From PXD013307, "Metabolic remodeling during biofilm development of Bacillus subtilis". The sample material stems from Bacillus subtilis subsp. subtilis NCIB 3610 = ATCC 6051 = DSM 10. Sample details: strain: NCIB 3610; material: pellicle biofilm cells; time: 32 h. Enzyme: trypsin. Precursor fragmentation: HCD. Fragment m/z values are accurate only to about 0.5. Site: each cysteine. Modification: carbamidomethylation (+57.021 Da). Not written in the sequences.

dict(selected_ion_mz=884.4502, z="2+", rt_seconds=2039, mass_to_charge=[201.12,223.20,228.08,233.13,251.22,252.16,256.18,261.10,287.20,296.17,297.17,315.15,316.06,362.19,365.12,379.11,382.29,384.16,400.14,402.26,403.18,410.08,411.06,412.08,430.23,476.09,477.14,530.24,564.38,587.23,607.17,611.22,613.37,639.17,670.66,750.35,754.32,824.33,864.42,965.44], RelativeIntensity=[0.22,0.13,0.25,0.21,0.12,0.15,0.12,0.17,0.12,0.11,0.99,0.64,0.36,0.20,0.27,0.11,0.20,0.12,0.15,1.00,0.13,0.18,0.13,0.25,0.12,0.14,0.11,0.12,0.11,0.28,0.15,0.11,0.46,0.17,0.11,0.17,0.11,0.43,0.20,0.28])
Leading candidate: GGISIDPYTNYGKPGTK, probability 99%
Calculated mass: 1766.8839 Da
Cleavages seen: 9 of 16
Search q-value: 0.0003
Taxon: Bacillus subtilis
Neutral mass: 1766.886 Da
Order taken from the database: G1-I3, I5-D6, P7-Y8, P14-K17
Ions assigned: b3 at 228.08 | a4 or y3-H2O at 287.20 | b4-H2O at 297.17 | b4 at 315.15 | y4-H2O at 384.16 | a5 at 400.14 | y4 at 402.26 | y4 isotope at 403.18 | y5 at 530.24 | y6 at 587.23 | y11++ at 613.37 | y7 at 750.35 | y8 at 864.42 | y9 at 965.44